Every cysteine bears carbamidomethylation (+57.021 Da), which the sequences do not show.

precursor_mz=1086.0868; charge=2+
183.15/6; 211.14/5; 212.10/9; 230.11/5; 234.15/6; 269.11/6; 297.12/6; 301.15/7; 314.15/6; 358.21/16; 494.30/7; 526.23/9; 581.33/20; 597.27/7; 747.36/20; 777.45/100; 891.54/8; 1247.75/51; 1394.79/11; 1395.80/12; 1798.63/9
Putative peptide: ATGAQNAYFPLFIPVSFLSK
ID confidence: strong, 90%
Calculated monoisotopic mass: 2170.1463 Da
Precursor error: +5.9 ppm
Matched intensity: 85%
Cleavages seen: 8 of 19
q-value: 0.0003
Residues whose order the peaks leave open: A1-G3, Q5-Y8, P10-I13, P14-V15, F17-L18, S19-K20
Peak annotations: 234.15 (y2 +SK); 494.30 (y4 +FL); 581.33 (y5 +S); 777.45 (y7 +PV); 1247.75 (y11); 1394.79 (y12 +F); 230.11 (b3 +ATG); 301.15 (b4 +A); 212.10 (b3-H2O); 526.23 (b6-NH3); 597.27 (b7-NH3); 183.15 (int(PL-CO)); 211.14 (int(PL)); 314.15 (int(AQN)); 358.21 (int(FPL)); 1395.80 (y12 M+1)

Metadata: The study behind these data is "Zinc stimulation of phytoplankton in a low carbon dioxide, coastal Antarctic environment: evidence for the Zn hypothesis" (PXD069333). Shipboard incubation experiments with natural coastal Antarctic phytoplankton communities tested whether zinc, iron and vitamin B12 limit growth. Seawater was amended with iron, zinc, B12, combinations, or the iron chelator desferrioxamine B, and the biomass was analysed by metaproteomics to detect zinc and iron stress proteins. Cleaved with trypsin. The peptides were measured on Orbitrap Fusion.